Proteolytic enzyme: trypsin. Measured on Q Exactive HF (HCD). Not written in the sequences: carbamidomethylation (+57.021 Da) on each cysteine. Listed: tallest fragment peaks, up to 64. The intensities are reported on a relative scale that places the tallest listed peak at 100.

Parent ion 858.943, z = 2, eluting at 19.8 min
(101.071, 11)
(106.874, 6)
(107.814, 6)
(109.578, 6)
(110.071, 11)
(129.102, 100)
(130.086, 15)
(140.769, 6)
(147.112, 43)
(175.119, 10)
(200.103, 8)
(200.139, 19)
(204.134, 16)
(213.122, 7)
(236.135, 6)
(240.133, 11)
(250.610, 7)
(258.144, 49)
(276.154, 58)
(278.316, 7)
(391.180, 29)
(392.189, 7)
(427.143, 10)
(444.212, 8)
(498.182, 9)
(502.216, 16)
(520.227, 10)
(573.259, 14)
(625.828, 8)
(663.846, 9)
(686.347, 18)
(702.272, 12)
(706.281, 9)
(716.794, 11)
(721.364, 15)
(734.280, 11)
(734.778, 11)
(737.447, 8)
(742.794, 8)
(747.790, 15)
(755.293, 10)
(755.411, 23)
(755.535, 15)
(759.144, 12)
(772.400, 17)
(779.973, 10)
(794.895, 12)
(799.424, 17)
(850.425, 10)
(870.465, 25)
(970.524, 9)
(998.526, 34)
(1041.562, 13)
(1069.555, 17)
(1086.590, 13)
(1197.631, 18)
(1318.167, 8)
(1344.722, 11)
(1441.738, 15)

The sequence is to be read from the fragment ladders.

The precursor has m/z 858.943 and charge 2+, which gives a neutral mass of 1715.871 Da.

y-ion series, C-terminus onward, starting at 19.018 (water plus a proton):
y1 147.112: +128.094 = K
y2 276.154: +129.042 = E
y3 391.180: +115.026 = a mass that would fit D
y4 520.227: +129.047 = E
Taking the last y ion from MH+ leaves 1196.65 = an unresolved gap

The b ions, taken from the N-terminus, build up from a proton (1.007):
b ion 444.212: +443.205 = an unresolved gap
b ion 573.259: +129.047 = E
b ion 686.347: +113.088 = L/I
b ion 799.424: +113.077 = L/I
b ion 870.465: +71.041 = A
b ion 998.526: +128.061 = Q
b ion 1069.555: +71.029 = A
b ion 1441.738: +372.183 = an unresolved gap
Step from the final b ion to the whole peptide (MH+ - H2O): 257.13 = a gap consistent with A + W, or E + K, or R + T

Across the two ladders, b 1069.555 to the complement of y 520.227: 128.10 = K

Reading, N- to C-terminus: <gap 443.205>ELLAQAKE<gap 115.026>EK (unresolved stretches are given as masses). Read L as L or I.

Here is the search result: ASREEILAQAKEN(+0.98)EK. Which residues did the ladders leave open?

The gap of 443.205 is ASRE, calculated 443.213.
The gap of 115.026 is N(+0.98), calculated 115.027.
The whole peptide comes to 1715.869 Da, against 1715.871 measured.

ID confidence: almost certain, 99%
Peak annotations: y1-18 at 129.102; y2 at 276.154; y2-18 at 258.144; y1 at 147.112; b9 at 998.526; y3 at 391.180; b8 at 870.465; internal AK at 200.139; b6 at 686.347; b7 at 799.424; b10 at 1069.555; y4-18 at 502.216; b13 at 1441.738; y1-17 at 130.086; b13^2+ at 721.364; b5 at 573.259; a10 at 1041.562; immonium Q at 101.071; y4 at 520.227; precursor-17^2+ at 850.425; b12^2+ at 663.846; a9 at 970.524; b4 at 444.212; internal AQ at 200.103